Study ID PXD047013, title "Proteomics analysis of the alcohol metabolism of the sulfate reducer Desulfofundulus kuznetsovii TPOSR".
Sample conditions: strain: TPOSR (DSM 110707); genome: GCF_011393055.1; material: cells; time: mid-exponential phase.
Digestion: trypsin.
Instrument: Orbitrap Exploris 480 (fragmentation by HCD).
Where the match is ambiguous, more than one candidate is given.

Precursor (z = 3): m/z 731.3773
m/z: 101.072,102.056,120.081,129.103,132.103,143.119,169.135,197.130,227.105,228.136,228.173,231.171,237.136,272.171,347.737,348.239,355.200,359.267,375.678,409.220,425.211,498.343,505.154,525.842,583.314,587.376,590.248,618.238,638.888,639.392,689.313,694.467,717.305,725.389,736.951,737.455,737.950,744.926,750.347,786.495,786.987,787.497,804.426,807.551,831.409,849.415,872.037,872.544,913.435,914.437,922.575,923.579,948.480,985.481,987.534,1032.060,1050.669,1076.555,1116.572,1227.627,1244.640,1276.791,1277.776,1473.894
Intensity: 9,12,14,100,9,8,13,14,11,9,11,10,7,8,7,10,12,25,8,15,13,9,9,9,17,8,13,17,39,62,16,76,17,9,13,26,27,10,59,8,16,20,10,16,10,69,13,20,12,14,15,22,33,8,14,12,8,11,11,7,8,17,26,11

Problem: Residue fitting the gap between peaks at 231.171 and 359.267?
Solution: The step is 128.096; lysine (K) has residue mass 128.095 and matches it.

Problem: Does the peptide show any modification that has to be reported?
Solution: No modification to report.

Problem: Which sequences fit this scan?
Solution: HVATPDEVVQEGDEVEVKVL (prob. 99%)

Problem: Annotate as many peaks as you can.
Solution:
101.07 imm. Q
102.06 imm. E
132.10 y(1)
231.17 y(2)
237.14 b(2)
359.27 y(3)
375.68 b(7)^2+
409.22 b(4)
425.21 b(8)^2+
587.38 y(5)
689.31 b(13)^2+
750.35 b(7)
831.41 b(8)-H2O
849.42 b(8)
948.48 b(9)
987.53 y(9)
1076.56 b(10)
1116.57 y(10)
1227.63 y(11)-NH3
1244.64 y(11)

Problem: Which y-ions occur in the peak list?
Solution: y1, y2, y3, y5, y9, y10 and y11.

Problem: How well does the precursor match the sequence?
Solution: Theory gives m/z 731.3742; the error is then +4.2 ppm.

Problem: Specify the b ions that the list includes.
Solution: b2, b4, b7, b8, b9, b10 and b13.